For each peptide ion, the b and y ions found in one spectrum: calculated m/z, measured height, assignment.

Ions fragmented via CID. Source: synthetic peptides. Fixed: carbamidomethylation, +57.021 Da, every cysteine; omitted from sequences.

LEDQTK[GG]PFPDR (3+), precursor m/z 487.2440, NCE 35
829.405, 21 <b6> | 673.820, 6 <y10++> | 643.307, 2 <b10++> | 631.320, 100 <y5> | 609.299, 29 <y9++> | 587.267, 11 <b5> | 585.793, 2 <b9++> | 551.786, 4 <y8++> | 537.267, 4 <b8++> | 534.267, 5 <y4>
463.733, 2 <b7++> | 437.233, 12 <y6++> | 415.206, 36 <b6++> | 387.199, 26 <y3> | 358.161, 3 <b3> | 316.164, 58 <y5++> | 243.134, 20 <b2> | 194.103, 1 <y3++> | 175.119, 1 <y1>

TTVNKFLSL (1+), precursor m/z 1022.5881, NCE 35
891.493, 56 <b8> | 820.493, 5 <y7> | 804.461, 100 <b7> | 721.424, 12 <y6> | 691.377, 54 <b6> | 607.381, 7 <y5> | 544.309, 17 <b5> | 416.214, 6 <b4>

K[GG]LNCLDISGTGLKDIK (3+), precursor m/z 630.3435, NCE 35
1386.705, 2 <b12> | 1146.636, 1 <y11> | 1058.530, 2 <b8> | 971.498, 4 <b7> | 918.525, 8 <y9> | 871.959, 7 <b15++> | 858.414, 16 <b6> | 831.493, 8 <y8> | 823.943, 8 <y15++> | 815.417, 100 <b14++>
774.472, 3 <y7> | 767.401, 41 <y14++> | 743.387, 5 <b5> | 710.379, 9 <y13++> | 693.856, 2 <b12++> | 673.424, 7 <y6> | 616.403, 5 <y5> | 608.803, 6 <b10++> | 573.822, 14 <y11++> | 558.279, 1 <b9++>
529.769, 5 <b8++> | 516.308, 15 <y10++> | 503.319, 3 <y4> | 486.253, 2 <b7++> | 470.272, 2 <b3> | 459.766, 4 <y9++> | 429.711, 3 <b6++> | 416.250, 3 <y8++> | 387.740, 3 <y7++> | 375.224, 2 <y3>
372.197, 1 <b5++> | 356.229, 6 <b2> | 315.655, 1 <b4++> | 260.197, 36 <y2>

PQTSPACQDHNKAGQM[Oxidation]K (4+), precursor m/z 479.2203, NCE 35
985.404, 3 <b9> | 794.354, 6 <y14++> | 792.403, 1 <y7> | 750.838, 46 <y13++> | 742.319, 7 <b7> | 702.311, 18 <y12++> | 682.804, 11 <b12++> | 678.360, 3 <y6> | 666.793, 90 <y11++> | 618.757, 4 <b11++>
606.274, 8 <y16+++> | 589.923, 10 <b16+++> | 586.777, 43 <y10++> | 582.288, 21 <b6> | 563.587, 38 <y15+++> | 561.735, 11 <b10++> | 550.265, 11 <y5> | 540.911, 10 <b15+++> | 529.905, 26 <y14+++> | 522.748, 29 <y9++>
511.251, 8 <b5> | 500.894, 100 <y13+++> | 498.225, 3 <b14+++> | 468.543, 14 <y12+++> | 465.235, 60 <y8++> | 455.539, 6 <b12+++> | 444.864, 26 <y11+++> | 422.207, 3 <y3> | 414.198, 28 <b4> | 396.705, 21 <y7++>
391.521, 1 <y10+++> | 348.835, 3 <y9+++> | 327.166, 6 <b3> | 310.492, 17 <y8+++> | 294.148, 3 <y2> | 275.636, 8 <y5++> | 226.792, 4 <y6+++> | 226.119, 19 <b2>

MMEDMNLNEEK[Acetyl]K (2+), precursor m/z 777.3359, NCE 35
1422.624, 5 <y11> | 1407.559, 34 <b11> | 1291.583, 70 <y10> | 1237.453, 16 <b10> | 1162.541, 65 <y9> | 1108.411, 15 <b9> | 1047.514, 40 <y8> | 979.368, 11 <b8> | 916.473, 98 <y7> | 865.325, 33 <b7>
802.430, 48 <y6> | 752.241, 21 <b6> | 711.816, 20 <y11++> | 704.283, 4 <b11++> | 689.346, 100 <y5> | 646.295, 33 <y10++> | 638.198, 22 <b5> | 575.304, 40 <y4> | 524.261, 3 <y8++> | 507.158, 26 <b4>
458.740, 3 <y7++> | 446.261, 21 <y3> | 392.131, 15 <b3> | 317.218, 20 <y2> | 263.088, 14 <b2>

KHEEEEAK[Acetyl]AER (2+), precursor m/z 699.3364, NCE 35
1269.571, 3 <y10> | 1223.554, 2 <b10> | 1132.512, 16 <y9> | 1023.474, 1 <b8> | 1003.469, 11 <y8> | 874.427, 5 <y7> | 782.332, 1 <b6> | 745.384, 3 <y6> | 653.289, 1 <b5> | 635.289, 100 <y10++>
616.341, 3 <y5> | 545.304, 2 <y4> | 375.199, 2 <y3> | 266.161, 2 <b2>

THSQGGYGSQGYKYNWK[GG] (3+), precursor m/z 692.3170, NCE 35
1344.633, 1 <y10> | 1223.508, 8 <b12> | 1200.580, 1 <y8> | 1072.521, 17 <y7> | 1060.444, 4 <b11> | 1015.500, 5 <y6> | 1003.423, 6 <b10> | 918.919, 100 <y15++> | 907.898, 62 <b16++> | 875.364, 17 <b9>
852.436, 10 <y5> | 814.858, 25 <b15++> | 811.373, 11 <y13++> | 788.332, 8 <b8> | 782.863, 4 <y12++> | 757.837, 9 <b14++> | 754.352, 3 <y11++> | 731.311, 10 <b7> | 724.341, 7 <y4> | 676.305, 10 <b13++>
672.820, 36 <y10++> | 644.309, 4 <y9++> | 612.257, 4 <b12++> | 600.793, 5 <y8++> | 568.247, 4 <b6> | 561.278, 8 <y3> | 536.764, 7 <y7++> | 530.726, 7 <b11++> | 511.226, 5 <b5> | 508.253, 3 <y6++>
502.215, 4 <b10++> | 454.204, 3 <b4> | 447.235, 30 <y2> | 438.186, 4 <b9++> | 394.670, 3 <b8++> | 362.674, 2 <y4++> | 326.146, 4 <b3> | 261.156, 29 <y1> | 239.114, 19 <b2>

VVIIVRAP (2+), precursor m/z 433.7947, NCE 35
668.445, 100 <y6> | 555.361, 57 <y5> | 524.381, 35 <b5> | 442.277, 70 <y4> | 425.312, 52 <b4> | 384.261, 3 <y7++> | 376.263, 1 <b7++> | 343.209, 45 <y3> | 334.726, 60 <y6++> | 312.228, 35 <b3>
199.144, 50 <b2>

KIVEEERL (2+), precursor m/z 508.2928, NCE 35
887.483, 53 <y7> | 774.399, 100 <y6> | 728.383, 3 <b6> | 675.331, 27 <y5> | 599.340, 11 <b5> | 546.288, 17 <y4> | 470.297, 4 <b4> | 444.245, 2 <y7++> | 442.745, 12 <b7++> | 417.246, 22 <y3>
341.255, 8 <b3> | 288.203, 7 <y2> | 242.186, 9 <b2>

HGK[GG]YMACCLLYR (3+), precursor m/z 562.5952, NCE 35
1086.489, 3 <y8> | 962.397, 11 <b7> | 955.449, 30 <y7> | 884.412, 56 <y6> | 802.366, 42 <b6> | 774.860, 9 <y11++> | 756.333, 13 <b11++> | 746.349, 8 <y10++> | 731.329, 27 <b5> | 724.381, 100 <y5>
674.802, 22 <b10++> | 625.280, 4 <y9++> | 618.260, 38 <b9++> | 600.289, 18 <b4> | 564.350, 1 <y4> | 543.748, 59 <y8++> | 481.702, 53 <b7++> | 478.228, 22 <y7++> | 451.266, 90 <y3> | 442.710, 47 <y6++>
437.226, 7 <b3> | 401.687, 22 <b6++> | 366.168, 19 <b5++> | 362.694, 15 <y5++> | 338.182, 55 <y2> | 300.648, 4 <b4++> | 282.679, 2 <y4++> | 226.137, 2 <y3++> | 219.116, 4 <b3++> | 195.088, 2 <b2>
175.119, 11 <y1>

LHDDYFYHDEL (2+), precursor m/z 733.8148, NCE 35
1335.528, 1 <b10> | 1216.479, 83 <y9> | 1206.485, 7 <b9> | 1101.452, 19 <y8> | 1091.458, 17 <b8> | 986.425, 20 <y7> | 954.399, 35 <b7> | 823.362, 19 <y6> | 791.336, 23 <b6> | 677.273, 100 <y10++>
676.294, 22 <y5> | 668.267, 79 <b10++> | 644.267, 15 <b5> | 603.746, 49 <b9++> | 546.233, 15 <b8++> | 513.230, 27 <y4> | 481.204, 12 <b4> | 396.172, 1 <b6++> | 376.171, 2 <y3> | 366.177, 10 <b3>
251.150, 33 <b2>

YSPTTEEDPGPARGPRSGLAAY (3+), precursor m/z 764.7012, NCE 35
1065.016, 4 <y21++> | 1056.011, 20 <b21++> | 1021.500, 92 <y20++> | 1020.416, 4 <b9> | 972.974, 12 <y19++> | 923.363, 20 <b8> | 922.450, 20 <y18++> | 871.926, 20 <y17++> | 808.336, 4 <b7> | 807.405, 12 <y16++>
685.370, 100 <y14++>

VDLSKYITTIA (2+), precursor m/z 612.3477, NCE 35
1021.556, 48 <b9> | 1009.593, 9 <y9> | 920.509, 18 <b8> | 896.509, 9 <y8> | 819.461, 55 <b7> | 809.477, 6 <y7> | 706.377, 6 <b6> | 681.382, 5 <y6> | 567.824, 100 <b10++> | 562.814, 9 <y10++>
543.314, 28 <b5> | 518.318, 9 <y5> | 511.282, 31 <b9++> | 505.300, 9 <y9++> | 460.758, 3 <b8++> | 415.219, 6 <b4> | 405.234, 22 <y4> | 328.187, 5 <b3> | 304.187, 5 <y3> | 215.103, 6 <b2>
203.139, 8 <y2>

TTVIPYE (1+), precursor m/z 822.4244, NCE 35
675.371, 6 <b6> | 620.329, 2 <y5> | 521.261, 7 <y4> | 512.308, 1 <b5> | 415.255, 6 <b4> | 408.177, 100 <y3> | 311.124, 6 <y2> | 302.171, 2 <b3>